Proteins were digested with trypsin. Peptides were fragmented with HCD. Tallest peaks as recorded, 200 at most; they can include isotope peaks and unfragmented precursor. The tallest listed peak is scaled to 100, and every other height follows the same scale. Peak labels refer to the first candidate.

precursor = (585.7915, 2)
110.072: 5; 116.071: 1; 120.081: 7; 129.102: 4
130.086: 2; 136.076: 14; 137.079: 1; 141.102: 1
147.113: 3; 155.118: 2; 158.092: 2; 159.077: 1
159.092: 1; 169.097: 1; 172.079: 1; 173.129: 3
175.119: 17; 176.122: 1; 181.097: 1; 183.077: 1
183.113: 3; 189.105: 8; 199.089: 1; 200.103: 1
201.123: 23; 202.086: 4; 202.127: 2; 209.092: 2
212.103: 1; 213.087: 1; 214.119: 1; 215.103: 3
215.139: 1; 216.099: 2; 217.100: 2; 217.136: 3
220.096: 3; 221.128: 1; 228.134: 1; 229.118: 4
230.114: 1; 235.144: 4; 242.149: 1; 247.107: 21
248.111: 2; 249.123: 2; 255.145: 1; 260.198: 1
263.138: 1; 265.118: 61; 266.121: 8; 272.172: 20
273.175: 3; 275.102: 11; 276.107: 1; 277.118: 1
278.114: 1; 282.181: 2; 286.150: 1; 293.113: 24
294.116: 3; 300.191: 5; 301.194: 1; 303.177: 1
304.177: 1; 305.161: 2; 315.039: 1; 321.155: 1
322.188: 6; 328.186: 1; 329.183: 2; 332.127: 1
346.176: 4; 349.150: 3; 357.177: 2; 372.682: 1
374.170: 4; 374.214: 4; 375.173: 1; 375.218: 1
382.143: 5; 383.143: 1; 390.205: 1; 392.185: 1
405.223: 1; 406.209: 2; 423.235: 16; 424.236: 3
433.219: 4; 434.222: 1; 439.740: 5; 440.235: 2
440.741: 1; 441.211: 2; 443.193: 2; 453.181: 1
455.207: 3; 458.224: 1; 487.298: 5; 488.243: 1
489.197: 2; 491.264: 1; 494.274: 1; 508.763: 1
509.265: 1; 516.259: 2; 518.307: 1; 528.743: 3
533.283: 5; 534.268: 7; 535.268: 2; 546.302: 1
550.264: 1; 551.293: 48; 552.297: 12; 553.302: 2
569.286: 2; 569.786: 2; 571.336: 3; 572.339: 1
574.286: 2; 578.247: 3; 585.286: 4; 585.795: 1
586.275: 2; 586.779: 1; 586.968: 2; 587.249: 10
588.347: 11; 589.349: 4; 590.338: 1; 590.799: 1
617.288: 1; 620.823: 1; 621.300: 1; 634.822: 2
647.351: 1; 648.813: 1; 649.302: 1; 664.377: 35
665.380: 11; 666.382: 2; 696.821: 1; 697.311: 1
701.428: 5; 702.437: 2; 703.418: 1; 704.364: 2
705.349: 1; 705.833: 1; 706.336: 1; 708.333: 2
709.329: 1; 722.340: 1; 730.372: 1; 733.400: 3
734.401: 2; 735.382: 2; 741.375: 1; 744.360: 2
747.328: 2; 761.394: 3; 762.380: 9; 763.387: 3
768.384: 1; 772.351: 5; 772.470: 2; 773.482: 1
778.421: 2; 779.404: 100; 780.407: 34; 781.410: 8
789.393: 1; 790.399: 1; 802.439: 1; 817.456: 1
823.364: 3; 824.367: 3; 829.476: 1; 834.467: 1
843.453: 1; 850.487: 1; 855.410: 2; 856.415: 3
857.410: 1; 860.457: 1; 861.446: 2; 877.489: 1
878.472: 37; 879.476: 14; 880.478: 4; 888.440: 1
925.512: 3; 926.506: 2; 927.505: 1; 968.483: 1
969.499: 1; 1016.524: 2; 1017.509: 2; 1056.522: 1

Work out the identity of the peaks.
mz,ion
175.119,y1
322.188,y2
423.235,y3
551.293,y4
664.377,y5
779.404,y6
390.205,y6++
878.472,y7
439.740,y7++
293.113,b2
392.185,b3
158.092,y1-NH3
304.177,y2-H2O
305.161,y2-NH3
405.223,y3-H2O
406.209,y3-NH3
533.283,y4-H2O
534.268,y4-NH3
647.351,y5-NH3
761.394,y6-H2O
762.380,y6-NH3
860.457,y7-H2O
861.446,y7-NH3
275.102,b2-H2O
374.170,b3-H2O
489.197,b4-H2O
265.118,a2
585.795,precursor++
201.123,int. N[Deamidated]I-CO
212.103,int. QT-H2O
215.103,int. VN[Deamidated]
221.128,int. TF-CO
229.118,int. N[Deamidated]I
230.114,int. QT
235.144,int. YV-CO
242.149,int. IQ
249.123,int. TF
263.138,int. YV
328.186,int. VN[Deamidated]I
357.177,int. N[Deamidated]IQ
458.224,int. N[Deamidated]IQT
120.081,imm. F
136.076,imm. Y
137.079,imm. Y isotope
176.122,y1 isotope
202.127,int. N[Deamidated]I-CO isotope
266.121,a2 isotope
276.107,b2-H2O isotope
294.116,b2 isotope
375.173,b3-H2O isotope
424.236,y3 isotope
535.268,y4-NH3 isotope
552.297,y4 isotope
553.302,y4 2nd isotope
665.380,y5 isotope
666.382,y5 2nd isotope
763.387,y6-NH3 isotope
780.407,y6 isotope
781.410,y6 2nd isotope
879.476,y7 isotope
880.478,y7 2nd isotope

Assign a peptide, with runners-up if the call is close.
EYVN[Deamidated]IQTFR, very strong

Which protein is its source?
Inositol polyphosphate 5-phosphatase OCRL (OCRL, Q01968), residues 233 to 241.

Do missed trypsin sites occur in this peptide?
None.

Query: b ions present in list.
b2 and b3.

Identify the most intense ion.
m/z 779.404: y6, the last 6 residues (NIQTFR), charge 1+.